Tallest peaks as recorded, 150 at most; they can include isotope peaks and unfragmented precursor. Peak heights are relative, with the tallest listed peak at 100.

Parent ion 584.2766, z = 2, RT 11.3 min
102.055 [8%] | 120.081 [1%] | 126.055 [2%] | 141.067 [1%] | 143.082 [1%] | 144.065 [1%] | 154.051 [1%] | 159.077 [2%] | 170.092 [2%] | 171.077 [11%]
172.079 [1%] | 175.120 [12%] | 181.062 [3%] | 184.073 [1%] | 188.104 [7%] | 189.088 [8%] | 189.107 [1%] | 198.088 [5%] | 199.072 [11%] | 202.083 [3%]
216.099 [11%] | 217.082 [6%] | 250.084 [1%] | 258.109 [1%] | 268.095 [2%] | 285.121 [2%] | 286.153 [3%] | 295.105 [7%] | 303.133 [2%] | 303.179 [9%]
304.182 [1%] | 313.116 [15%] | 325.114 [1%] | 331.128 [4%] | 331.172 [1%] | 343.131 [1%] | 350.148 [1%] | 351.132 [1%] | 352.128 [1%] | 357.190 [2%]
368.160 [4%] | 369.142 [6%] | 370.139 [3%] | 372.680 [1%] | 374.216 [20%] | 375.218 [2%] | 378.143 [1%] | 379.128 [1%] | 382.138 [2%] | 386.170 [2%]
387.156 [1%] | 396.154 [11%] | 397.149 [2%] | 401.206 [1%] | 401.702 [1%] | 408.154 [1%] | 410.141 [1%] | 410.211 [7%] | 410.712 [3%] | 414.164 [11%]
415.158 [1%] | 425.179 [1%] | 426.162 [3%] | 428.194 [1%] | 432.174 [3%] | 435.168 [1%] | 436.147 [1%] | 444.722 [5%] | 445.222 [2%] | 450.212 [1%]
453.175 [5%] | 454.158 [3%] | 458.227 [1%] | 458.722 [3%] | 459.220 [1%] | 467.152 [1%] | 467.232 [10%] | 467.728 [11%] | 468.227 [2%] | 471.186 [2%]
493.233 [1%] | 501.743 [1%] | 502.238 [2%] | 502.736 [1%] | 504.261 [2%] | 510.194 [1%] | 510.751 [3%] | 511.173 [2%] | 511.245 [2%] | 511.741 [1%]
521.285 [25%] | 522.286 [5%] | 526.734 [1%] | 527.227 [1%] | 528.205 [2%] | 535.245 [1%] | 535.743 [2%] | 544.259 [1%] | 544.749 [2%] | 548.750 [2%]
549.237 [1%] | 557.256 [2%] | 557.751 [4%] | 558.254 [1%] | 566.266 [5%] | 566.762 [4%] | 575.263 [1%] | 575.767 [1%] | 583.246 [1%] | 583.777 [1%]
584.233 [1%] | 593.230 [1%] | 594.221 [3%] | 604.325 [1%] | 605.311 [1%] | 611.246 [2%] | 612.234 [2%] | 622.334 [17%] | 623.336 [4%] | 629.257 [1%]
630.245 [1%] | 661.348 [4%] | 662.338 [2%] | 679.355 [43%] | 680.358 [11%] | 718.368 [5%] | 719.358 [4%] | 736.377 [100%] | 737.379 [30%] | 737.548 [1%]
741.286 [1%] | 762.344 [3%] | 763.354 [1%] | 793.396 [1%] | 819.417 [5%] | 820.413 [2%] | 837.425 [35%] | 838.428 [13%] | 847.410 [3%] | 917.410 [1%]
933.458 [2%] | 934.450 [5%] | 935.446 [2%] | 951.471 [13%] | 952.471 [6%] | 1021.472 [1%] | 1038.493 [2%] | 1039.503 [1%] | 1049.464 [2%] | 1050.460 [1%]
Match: ESNTGGTFAQR
Certainty: near certain, 99%
PTMs: none
Theoretical neutral mass: 1166.5316 Da
Explained intensity: 75%
Bonds covered: 10 of 10
Observed mass: 1166.539 Da
Stretches of unproven order: none
Explained peaks: 736.377 (y7), 679.355 (y6), 837.425 (y8), 737.379 (y7+i), 521.285 (y4), 374.216 (y3), 622.334 (y5), 313.116 (b3-H2O), 838.428 (y8+i), 951.471 (y9), 175.120 (y1), 414.164 (b4-H2O), 199.072 (b2-H2O), 467.728 (y9-NH3^2), 680.358 (y6+i), 216.099 (internal-NT), 467.232 (y9-H2O^2), 303.179 (y2), 189.088 (a2), 102.055 (a1), 188.104 (internal-NT-CO), 410.211 (y8-H2O^2), 952.471 (y9+i), 217.082 (b2), 819.417 (y8-H2O), 934.450 (y9-NH3), 718.368 (y7-H2O), 522.286 (y4+i), 198.088 (internal-NT-H2O), 623.336 (y5+i), 331.128 (b3), 661.348 (y6-H2O), 202.083 (internal-SN), 286.153 (y2-NH3), 432.174 (b4), 410.712 (y8-H2O^2+i), 510.751 (y10-H2O^2), 471.186 (b5-H2O), 511.245 (y10-NH3^2), 820.413 (y8-H2O+i), 357.190 (y3-NH3), 375.218 (y3+i), 933.458 (y9-H2O), 303.133 (a3), 1038.493 (y10), 528.205 (b6-H2O), 468.227 (y9-NH3^2+i), 159.077 (internal-TG), 935.446 (y9-NH3+i), 504.261 (y4-NH3), 605.311 (y5-NH3), 575.767 (precursor-NH3^2), 1039.503 (y10+i), 331.172 (y6-H2O^2), 184.073 (internal-SN-H2O), 629.257 (b7-H2O), 304.182 (y2+i), 189.107 (internal-NT-CO+i), 1021.472 (y10-NH3), 630.245 (b7-NH3), 604.325 (y5-H2O), 120.081 (imm. F), 141.067 (internal-TG-H2O)

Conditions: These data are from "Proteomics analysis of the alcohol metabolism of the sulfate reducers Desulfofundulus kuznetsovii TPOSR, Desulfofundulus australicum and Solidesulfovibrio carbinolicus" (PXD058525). Recorded for this sample: material: cells; genotype: wild type; treatment: electron donor: methanol; dose: 20 mM; medium: sulfate basal medium with cobalt and vitamin B12; time: mid-exponential phase. The protein sample was treated with trypsin for digestion. Setup: Orbitrap Exploris 480, HCD.